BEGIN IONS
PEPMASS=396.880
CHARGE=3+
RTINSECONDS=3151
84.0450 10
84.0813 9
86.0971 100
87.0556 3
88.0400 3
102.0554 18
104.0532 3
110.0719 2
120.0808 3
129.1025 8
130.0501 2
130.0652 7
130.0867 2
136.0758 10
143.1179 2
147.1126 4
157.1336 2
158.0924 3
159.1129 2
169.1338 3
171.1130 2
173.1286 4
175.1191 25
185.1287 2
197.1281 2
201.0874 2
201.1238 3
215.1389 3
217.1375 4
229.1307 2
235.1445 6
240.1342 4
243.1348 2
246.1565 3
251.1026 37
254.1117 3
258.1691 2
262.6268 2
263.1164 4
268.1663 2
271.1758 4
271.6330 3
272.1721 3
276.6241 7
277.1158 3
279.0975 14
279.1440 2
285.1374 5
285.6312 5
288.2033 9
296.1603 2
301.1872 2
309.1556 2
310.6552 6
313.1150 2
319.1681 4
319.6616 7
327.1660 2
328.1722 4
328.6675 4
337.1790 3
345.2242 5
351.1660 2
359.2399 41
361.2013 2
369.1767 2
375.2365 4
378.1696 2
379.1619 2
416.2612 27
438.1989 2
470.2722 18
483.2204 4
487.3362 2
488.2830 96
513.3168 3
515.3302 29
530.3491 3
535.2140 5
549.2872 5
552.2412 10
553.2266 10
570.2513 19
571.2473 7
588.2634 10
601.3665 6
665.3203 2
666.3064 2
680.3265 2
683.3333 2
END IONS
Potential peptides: {"EKENSLEAIR": "secure"}
Matched intensity: 57%
From protein: CAP-Gly domain-containing linker protein 1 (CLIP1, P30622)
Taxon: Homo sapiens
Observed mass: 1187.618 Da
Order taken from the database: E1-S5
Fragment annotation: 175.1191 (y1), 288.2033 (y2), 359.2399 (y3), 488.2830 (y4), 601.3665 (y5), 301.1872 (y5^2), 588.2634 (b5), 158.0924 (y1-NH3), 271.1758 (y2-NH3), 470.2722 (y4-H2O), 240.1342 (b2-H2O), 369.1767 (b3-H2O), 483.2204 (b4-H2O), 570.2513 (b5-H2O), 285.6312 (b5-H2O^2), 683.3333 (b6-H2O), 102.0554 (a1), 157.1336 (int(AI-CO)), 173.1286 (int(SL-CO)), 185.1287 (int(AI)), 201.0874 (int(EA)), 201.1238 (int(SL)), 215.1389 (int(LE-CO)), 243.1348 (int(LE)), 84.0450 (imm(E-H2O)), 84.0813 (imm(K-NH3)), 86.0971 (imm(L/I)), 87.0556 (imm(N))

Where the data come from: Biological source: Homo sapiens. Note that fragmentation was by HCD.